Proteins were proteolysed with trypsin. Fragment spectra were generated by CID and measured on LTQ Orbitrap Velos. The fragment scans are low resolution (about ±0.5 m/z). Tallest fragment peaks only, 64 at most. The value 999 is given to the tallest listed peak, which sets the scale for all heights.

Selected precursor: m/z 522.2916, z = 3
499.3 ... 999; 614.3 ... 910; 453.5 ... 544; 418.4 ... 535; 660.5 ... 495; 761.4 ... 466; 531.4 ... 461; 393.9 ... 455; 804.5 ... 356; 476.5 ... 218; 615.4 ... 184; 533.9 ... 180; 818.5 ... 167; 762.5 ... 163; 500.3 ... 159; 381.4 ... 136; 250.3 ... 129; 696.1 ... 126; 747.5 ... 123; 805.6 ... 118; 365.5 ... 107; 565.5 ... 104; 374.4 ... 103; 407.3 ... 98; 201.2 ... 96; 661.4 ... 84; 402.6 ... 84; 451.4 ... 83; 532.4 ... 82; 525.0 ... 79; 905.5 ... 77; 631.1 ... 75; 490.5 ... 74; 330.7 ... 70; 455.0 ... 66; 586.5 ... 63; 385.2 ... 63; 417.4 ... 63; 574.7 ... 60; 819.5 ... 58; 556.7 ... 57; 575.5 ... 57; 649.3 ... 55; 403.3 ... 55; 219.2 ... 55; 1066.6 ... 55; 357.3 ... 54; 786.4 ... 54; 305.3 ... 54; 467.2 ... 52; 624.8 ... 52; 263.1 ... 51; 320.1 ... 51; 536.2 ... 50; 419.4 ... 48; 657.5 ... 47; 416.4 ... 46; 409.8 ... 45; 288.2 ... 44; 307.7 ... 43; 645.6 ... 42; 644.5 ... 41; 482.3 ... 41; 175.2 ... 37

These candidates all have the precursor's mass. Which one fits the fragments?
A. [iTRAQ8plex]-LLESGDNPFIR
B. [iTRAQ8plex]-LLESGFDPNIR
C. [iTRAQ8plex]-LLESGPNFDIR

B; [iTRAQ8plex]-LLESGFDPNIR.

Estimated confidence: 99%
Peak identities:
175.2,y1
250.3,y4++
288.2,y2
307.7,y5++
374.4,b4++
381.4,y6++
393.9,b5-H2O++
409.8,y7++
418.4,b1
419.4,b1 iso1
453.5,y8++
476.5,b6++
482.3,y4-NH3
499.3,y4
500.3,y4 iso1
525.0,b7-H2O++
531.4,b2
532.4,b2 iso1
533.9,b7++
565.5,y10-H2O++
614.3,y5
615.4,y5 iso1
660.5,b3
661.4,b3 iso1
696.1,b10++
747.5,b4
761.4,y6
762.5,y6 iso1
804.5,b5
805.6,b5 iso1
818.5,y7
819.5,y7 iso1
905.5,y8
1066.6,b7